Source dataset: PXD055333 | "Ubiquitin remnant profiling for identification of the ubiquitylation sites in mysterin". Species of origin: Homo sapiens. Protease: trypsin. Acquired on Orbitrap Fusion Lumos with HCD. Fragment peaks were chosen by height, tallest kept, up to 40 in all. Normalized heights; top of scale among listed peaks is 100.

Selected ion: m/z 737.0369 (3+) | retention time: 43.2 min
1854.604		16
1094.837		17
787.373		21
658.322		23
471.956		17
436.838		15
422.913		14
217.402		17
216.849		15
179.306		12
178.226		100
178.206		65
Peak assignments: [(658.322, "y6"), (787.373, "y7")]
Sequence: TK[+114.0429]LHQLSGSDQLESTAHSR, weak, 60%